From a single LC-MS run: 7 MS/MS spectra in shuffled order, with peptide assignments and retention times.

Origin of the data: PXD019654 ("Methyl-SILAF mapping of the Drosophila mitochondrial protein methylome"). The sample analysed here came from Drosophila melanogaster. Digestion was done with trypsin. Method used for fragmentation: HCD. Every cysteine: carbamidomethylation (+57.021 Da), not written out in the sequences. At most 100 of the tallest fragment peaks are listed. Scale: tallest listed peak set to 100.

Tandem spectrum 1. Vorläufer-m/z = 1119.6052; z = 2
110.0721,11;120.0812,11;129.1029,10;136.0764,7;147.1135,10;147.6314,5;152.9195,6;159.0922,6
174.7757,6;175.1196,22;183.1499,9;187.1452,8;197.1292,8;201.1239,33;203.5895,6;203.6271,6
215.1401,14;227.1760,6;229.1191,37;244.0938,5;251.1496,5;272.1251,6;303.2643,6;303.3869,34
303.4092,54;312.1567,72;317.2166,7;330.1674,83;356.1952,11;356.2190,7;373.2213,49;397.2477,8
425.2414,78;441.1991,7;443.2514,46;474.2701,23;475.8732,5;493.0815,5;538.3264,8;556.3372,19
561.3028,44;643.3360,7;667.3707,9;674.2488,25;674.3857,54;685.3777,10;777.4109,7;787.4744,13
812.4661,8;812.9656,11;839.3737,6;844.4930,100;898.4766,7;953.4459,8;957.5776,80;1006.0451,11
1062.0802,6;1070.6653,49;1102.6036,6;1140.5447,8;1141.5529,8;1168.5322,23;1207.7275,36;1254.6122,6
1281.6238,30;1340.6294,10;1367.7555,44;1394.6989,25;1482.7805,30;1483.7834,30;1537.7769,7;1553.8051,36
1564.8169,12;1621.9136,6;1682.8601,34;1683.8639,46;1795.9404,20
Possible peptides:
- DITILEADCHLLGLLSTPTR 0.90
Assigned peaks:
y8: 844.4930
b3: 330.1674
y9: 957.5776
b4-18: 425.2414
b3-18: 312.1567
y6: 674.3857
y3: 373.2213
y10: 1070.6653
b4: 443.2514
y15 13C: 1683.8639
y12: 1367.7555
y5: 561.3028
b2: 229.1191
y11: 1207.7275
y14: 1553.8051
y15: 1682.8601
a2: 201.1239
b11: 1281.6238
y13 13C: 1483.7834
y13: 1482.7805
b12: 1394.6989
b10: 1168.5322
y4: 474.2701
y1: 175.1196
y16: 1795.9404
b5: 556.3372
int(IT): 215.1401
y7: 787.4744
b14: 1564.8169
y3-17: 356.1952
immonium H: 110.0721
b6: 685.3777
b6-18: 667.3707
a10 13C: 1141.5529
b5-18: 538.3264
int(IT-28): 187.1452
a10: 1140.5447
int(IT-18): 197.1292
y14^2+: 777.4109
int(ILE): 356.2190
y16^2+: 898.4766
y19^2+: 1062.0802
int(IL): 227.1760
int(HL): 251.1496
tR = 141.0 min

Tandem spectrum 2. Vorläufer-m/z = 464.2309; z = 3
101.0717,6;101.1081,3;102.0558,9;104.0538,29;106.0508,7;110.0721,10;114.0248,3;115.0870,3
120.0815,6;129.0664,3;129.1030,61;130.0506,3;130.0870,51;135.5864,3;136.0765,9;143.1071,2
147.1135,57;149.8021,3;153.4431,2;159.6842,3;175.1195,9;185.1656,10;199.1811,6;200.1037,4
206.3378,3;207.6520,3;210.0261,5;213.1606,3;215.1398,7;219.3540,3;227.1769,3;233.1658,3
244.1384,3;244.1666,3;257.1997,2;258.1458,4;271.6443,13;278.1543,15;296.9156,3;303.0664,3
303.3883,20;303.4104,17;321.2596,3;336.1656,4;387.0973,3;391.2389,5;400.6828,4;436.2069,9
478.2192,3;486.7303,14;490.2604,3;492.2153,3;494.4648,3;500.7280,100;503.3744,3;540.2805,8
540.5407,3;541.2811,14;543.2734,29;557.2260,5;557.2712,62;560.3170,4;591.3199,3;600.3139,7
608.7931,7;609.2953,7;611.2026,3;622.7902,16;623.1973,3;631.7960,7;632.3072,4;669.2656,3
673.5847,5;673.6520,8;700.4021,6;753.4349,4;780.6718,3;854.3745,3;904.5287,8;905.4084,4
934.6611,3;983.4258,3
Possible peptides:
- RNRDEEAELMK 0.99
Assigned peaks:
b8^2+: 500.7280
b9^2+: 557.2712
y1-18: 129.1030
y1: 147.1135
y1-17: 130.0870
immonium M: 104.0538
b10^2+: 622.7902
y2: 278.1543
b4^2+: 271.6443
immonium E: 102.0558
b7^2+: 436.2069
y10-18^2+ 13C: 609.2953
y10-18^2+: 608.7931
y3: 391.2389
b5^2+: 336.1656
b6^2+: 400.6828
b8-17: 983.4258
immonium K: 101.1081
b8-17^2+: 492.2153
y5: 591.3199
b7-17: 854.3745
tR = 52.4 min

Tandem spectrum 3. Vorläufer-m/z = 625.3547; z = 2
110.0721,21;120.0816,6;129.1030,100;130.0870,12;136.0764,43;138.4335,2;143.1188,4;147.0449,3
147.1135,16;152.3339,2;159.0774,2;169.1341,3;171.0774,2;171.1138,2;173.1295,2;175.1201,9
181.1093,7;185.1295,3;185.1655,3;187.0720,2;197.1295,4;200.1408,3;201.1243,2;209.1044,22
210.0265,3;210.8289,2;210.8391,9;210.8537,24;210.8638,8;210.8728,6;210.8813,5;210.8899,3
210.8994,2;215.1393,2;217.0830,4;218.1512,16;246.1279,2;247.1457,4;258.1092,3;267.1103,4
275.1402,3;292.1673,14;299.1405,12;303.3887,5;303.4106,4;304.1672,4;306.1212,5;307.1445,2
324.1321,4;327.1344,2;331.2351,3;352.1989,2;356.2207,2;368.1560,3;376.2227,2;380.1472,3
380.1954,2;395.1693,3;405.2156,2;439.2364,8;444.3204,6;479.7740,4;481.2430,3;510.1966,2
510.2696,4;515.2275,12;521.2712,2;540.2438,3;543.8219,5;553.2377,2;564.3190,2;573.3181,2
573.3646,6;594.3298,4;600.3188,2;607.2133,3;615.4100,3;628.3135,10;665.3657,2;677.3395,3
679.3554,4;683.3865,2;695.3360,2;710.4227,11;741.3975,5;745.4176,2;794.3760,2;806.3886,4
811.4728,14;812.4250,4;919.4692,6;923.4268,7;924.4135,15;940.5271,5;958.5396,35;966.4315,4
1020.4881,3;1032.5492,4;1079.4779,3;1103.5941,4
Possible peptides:
- YKFTHEILAK 0.99
Assigned peaks:
y1-18: 129.1030
immonium Y: 136.0764
y8: 958.5396
immonium H: 110.0721
y1: 147.1135
y2: 218.1512
y7: 811.4728
b2: 292.1673
int(FTHE): 515.2275
y1-17: 130.0870
y6: 710.4227
b3: 439.2364
y5: 573.3646
y4: 444.3204
immonium F: 120.0816
b7: 919.4692
y9^2+: 543.8219
y8-18: 940.5271
b9: 1103.5941
b8: 1032.5492
y8^2+: 479.7740
b6: 806.3886
y3: 331.2351
b2-17: 275.1402
int(THE): 368.1560
int(THEI): 481.2430
b5: 677.3395
y2-18: 200.1408
int(HEI): 380.1954
y2-17: 201.1243
int(EIL): 356.2207
tR = 73.1 min

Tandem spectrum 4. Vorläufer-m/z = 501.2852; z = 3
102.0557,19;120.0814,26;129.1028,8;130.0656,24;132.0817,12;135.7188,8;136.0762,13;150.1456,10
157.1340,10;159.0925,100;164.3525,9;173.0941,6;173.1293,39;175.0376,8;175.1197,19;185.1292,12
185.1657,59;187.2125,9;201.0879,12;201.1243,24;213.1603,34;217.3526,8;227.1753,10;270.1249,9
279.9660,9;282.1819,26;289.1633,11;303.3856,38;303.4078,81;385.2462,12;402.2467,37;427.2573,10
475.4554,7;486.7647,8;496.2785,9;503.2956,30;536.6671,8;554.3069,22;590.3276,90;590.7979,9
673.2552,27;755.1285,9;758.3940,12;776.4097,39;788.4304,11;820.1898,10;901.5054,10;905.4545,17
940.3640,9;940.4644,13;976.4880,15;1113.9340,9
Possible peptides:
- IVSILAEWSTLNR 0.99
Assigned peaks:
immonium W: 159.0925
y5: 590.3276
a2: 185.1657
int(SI-28): 173.1293
y6: 776.4097
y3: 402.2467
b2: 213.1603
y4: 503.2956
b3-18: 282.1819
int(SI): 201.1243
y1: 175.1197
immonium E: 102.0557
y7: 905.4545
y8: 976.4880
int(LA): 185.1292
int(AE): 201.0879
y6-18: 758.3940
int(SILA): 385.2462
y2: 289.1633
int(IL): 227.1753
int(LA-28): 157.1340
int(ILAE): 427.2573
int(AE-28): 173.0941
tR = 137.6 min

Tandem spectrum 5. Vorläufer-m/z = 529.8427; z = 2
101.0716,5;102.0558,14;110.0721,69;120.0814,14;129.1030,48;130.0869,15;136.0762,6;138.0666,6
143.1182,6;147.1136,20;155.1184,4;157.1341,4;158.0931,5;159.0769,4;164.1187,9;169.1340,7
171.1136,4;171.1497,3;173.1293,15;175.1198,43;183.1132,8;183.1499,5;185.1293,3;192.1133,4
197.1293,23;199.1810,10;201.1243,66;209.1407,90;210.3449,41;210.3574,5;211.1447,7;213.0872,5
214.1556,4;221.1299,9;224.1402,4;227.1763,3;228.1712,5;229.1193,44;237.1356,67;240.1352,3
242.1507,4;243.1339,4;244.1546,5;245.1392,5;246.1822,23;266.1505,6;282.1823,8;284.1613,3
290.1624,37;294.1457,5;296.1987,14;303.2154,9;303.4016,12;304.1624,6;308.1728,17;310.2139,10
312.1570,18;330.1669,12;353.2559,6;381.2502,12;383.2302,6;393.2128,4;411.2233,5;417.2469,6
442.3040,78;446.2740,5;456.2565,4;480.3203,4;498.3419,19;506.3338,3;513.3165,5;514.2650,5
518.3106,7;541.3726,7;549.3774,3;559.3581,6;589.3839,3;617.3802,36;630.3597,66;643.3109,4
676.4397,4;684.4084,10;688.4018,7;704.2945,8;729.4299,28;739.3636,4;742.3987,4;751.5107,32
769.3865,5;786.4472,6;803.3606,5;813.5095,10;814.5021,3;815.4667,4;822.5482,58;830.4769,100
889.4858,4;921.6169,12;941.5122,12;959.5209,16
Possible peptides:
- HVAPIVPVVK 0.99
Assigned peaks:
a2: 209.1407
y4: 442.3040
immonium H: 110.0721
b2: 237.1356
y8: 822.5482
y1-18: 129.1030
b3-18: 290.1624
b6: 617.3802
y7: 751.5107
y2: 246.1822
y1: 147.1136
b3: 308.1728
y1-17: 130.0869
int(VPV): 296.1987
int(VAPI): 381.2502
y9: 921.6169
int(PIV): 310.2139
int(API): 282.1823
y5: 541.3726
b5: 518.3106
y2-18: 228.1712
int(PIVPV): 506.3338
a6: 589.3839
Probably co-isolated: VETVVNIER, charge 2, m/z 529.80; its peaks: y1 175.1198, b2 229.1193, y2 304.1624, b3 330.1669, y3 417.2469, y5 630.3597, y6 729.4299, y7 830.4769, y8 959.5209
tR = 75.9 min

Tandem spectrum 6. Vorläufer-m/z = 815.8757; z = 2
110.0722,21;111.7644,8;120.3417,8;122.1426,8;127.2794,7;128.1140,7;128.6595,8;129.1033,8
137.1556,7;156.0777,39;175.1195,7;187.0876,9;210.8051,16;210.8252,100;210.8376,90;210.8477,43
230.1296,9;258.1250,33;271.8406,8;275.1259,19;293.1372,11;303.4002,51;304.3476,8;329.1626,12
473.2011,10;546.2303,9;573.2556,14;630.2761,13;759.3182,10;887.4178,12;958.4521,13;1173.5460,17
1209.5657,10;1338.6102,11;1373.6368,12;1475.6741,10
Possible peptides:
- AWAESQAKEHAEHH 0.99
Assigned peaks:
y1: 156.0777
b2: 258.1250
immonium H: 110.0722
y2-18: 275.1259
y10: 1173.5460
y8: 958.4521
y5: 630.2761
y7: 887.4178
y12: 1373.6368
b3: 329.1626
y2: 293.1372
b12: 1338.6102
b11: 1209.5657
y6: 759.3182
b13: 1475.6741
a2: 230.1296
tR = 48.0 min

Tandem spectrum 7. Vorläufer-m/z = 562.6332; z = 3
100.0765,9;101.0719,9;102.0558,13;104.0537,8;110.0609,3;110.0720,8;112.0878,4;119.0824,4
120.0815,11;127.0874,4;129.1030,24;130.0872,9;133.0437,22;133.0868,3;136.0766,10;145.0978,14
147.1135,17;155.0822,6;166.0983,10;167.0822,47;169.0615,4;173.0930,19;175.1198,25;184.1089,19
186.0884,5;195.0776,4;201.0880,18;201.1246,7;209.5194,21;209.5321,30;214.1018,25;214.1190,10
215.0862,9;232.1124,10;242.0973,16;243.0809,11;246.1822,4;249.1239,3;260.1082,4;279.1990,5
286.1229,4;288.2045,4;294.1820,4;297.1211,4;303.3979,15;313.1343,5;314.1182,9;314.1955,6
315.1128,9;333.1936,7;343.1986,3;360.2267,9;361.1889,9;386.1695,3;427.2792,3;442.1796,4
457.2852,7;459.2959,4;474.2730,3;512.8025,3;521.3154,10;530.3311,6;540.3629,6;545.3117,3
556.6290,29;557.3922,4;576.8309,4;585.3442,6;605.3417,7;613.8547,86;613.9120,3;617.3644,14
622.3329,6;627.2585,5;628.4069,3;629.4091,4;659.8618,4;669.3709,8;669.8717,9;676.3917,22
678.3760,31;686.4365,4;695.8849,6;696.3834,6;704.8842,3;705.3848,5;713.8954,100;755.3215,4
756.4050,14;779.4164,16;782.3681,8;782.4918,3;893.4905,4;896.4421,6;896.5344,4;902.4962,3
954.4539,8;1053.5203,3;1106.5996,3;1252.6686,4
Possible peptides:
- QMAEGQQNLELIRR 0.99
Assigned peaks:
y12^2+: 713.8954
y10^2+: 613.8547
y11^2+: 678.3760
p-18^3+: 556.6290
y1: 175.1198
int(AE-28): 173.0930
int(AE): 201.0880
b2-18: 242.0973
y13^2+: 779.4164
immonium E: 102.0558
b2-17: 243.0809
a2: 232.1124
y8^2+: 521.3154
a1: 101.0719
b3-17: 314.1182
y11-18^2+ 13C: 669.8717
y11-18^2+: 669.3709
immonium M: 104.0537
y10-17^2+: 605.3417
y7^2+: 457.2852
y4-17: 540.3629
y9^2+: 585.3442
y2-17: 314.1955
y4^2+: 279.1990
b3-18: 313.1343
b6-18: 627.2585
y12-17^2+: 705.3848
int(GQ): 186.0884
y5: 686.4365
y4: 557.3922
b7-18: 755.3215
b4-18: 442.1796
b2: 260.1082
y7-17: 896.5344
immonium R-17: 112.0878
y9-17^2+: 576.8309
int(AEGQ): 386.1695
y6-17: 782.4918
y8-17^2+: 512.8025
y3-17: 427.2792
y12-18^2+: 704.8842
tR = 80.2 min